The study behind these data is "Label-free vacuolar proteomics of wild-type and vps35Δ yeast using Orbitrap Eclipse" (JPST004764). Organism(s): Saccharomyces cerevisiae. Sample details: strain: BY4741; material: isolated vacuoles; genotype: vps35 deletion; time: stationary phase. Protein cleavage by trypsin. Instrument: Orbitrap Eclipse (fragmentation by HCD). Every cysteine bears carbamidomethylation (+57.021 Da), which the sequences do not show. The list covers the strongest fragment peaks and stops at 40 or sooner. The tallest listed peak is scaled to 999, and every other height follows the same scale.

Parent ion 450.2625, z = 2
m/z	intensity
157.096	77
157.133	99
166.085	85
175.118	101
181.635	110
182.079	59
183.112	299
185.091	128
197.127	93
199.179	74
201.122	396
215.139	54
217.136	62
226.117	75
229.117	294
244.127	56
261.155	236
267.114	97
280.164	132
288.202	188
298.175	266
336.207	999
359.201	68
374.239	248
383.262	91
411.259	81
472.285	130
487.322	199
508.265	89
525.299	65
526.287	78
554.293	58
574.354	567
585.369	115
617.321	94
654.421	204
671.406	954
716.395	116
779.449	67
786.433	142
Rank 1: LDPSILNK
Reliability: 99%
Modified residues: none; Elemental formula: C40H70N10O13; Calculated monoisotopic mass: 898.5124 Da; Residues the ladder does not order: N7-K8
Annotated peaks: 157.096 -> internal-PS-CO | 185.091 -> internal-PS | 201.122 -> a2 | 229.117 -> b2 | 244.127 -> y2-NH3 | 261.155 -> y2 | 298.175 -> a3 | 336.207 -> y6²⁺ | 374.239 -> y3 | 411.259 -> internal-PSIL | 487.322 -> y4 | 525.299 -> internal-PSILN | 526.287 -> b5 | 574.354 -> y5 | 671.406 -> y6 | 786.433 -> y7